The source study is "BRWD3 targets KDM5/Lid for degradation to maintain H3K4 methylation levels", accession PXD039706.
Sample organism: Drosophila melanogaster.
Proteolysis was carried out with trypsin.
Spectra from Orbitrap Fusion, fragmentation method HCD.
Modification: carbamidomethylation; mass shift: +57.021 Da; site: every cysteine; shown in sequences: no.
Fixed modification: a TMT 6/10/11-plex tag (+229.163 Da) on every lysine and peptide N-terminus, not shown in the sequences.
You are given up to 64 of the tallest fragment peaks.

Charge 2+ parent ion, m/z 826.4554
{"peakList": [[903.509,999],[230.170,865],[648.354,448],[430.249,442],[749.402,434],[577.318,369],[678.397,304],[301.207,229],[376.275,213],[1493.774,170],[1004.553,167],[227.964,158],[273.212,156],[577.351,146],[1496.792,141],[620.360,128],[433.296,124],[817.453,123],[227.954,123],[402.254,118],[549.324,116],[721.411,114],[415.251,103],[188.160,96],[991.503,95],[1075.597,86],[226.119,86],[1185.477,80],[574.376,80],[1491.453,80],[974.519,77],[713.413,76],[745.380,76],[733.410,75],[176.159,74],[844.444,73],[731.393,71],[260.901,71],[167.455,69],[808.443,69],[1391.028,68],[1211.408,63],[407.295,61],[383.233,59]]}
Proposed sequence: AEFATPQTGSGK [near certain, 99%]
PTMs: only the fixed ones
Observed mass: 1650.896 Da
Residues the ladder does not order: P6-Q7, G9-S10
Interpreted peaks:
ion	m/z
int(PQ)	226.119
intact tag	230.170
a1	273.212
b1	301.207
y1	376.275
a2	402.254
b2	430.249
y2	433.296
a3	549.324
b3	577.318
y4	577.351
a4	620.360
b4	648.354
y5	678.397
a5	721.411
b5-H2O	731.393
b5	749.402
parent-H2O++	817.453
y7	903.509
b7	974.519
y8	1004.553
y9	1075.597